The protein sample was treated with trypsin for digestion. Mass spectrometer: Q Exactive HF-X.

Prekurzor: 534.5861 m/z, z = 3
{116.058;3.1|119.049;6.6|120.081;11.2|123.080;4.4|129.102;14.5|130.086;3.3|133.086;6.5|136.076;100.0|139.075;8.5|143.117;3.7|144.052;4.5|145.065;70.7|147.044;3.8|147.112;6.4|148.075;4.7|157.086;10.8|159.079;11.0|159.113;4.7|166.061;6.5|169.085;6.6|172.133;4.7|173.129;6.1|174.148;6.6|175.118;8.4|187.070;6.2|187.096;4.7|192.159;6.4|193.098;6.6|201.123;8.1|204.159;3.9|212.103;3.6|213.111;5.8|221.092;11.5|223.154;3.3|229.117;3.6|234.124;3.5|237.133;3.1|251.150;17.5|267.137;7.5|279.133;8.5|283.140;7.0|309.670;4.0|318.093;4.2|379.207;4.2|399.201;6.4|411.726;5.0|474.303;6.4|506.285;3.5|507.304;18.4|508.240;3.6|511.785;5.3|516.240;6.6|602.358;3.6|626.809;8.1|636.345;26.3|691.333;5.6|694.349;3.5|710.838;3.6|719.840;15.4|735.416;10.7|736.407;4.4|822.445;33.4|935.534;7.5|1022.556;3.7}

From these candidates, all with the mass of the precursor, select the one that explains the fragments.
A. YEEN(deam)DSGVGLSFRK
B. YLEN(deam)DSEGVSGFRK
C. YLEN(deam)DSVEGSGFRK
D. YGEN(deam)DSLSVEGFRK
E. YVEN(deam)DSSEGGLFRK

Chosen: D (YGEN(deam)DSLSVEGFRK). Ion types: b and y; matched: 2 for A, 3 for B, 3 for C, 13 for D and 2 for E.

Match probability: 95%
Annotation: 120.08 -> F immonium; 129.10 -> y1-18; 130.09 -> y1-17; 136.08 -> Y immonium; 147.11 -> y1; 173.13 -> internal-SL-28; 187.07 -> internal-GE; 193.10 -> a2; 201.12 -> internal-SL; 221.09 -> b2; 229.12 -> internal-VE; 309.67 -> y5-18(2+); 318.09 -> internal-N(deam)DS; 411.73 -> y7(2+); 507.30 -> y4; 511.79 -> y9(2+); 626.81 -> y11(2+); 636.35 -> y5; 691.33 -> y12(2+); 710.84 -> y13-18(2+); 719.84 -> y13(2+); 735.42 -> y6; 822.45 -> y7; 935.53 -> y8; 1022.56 -> y9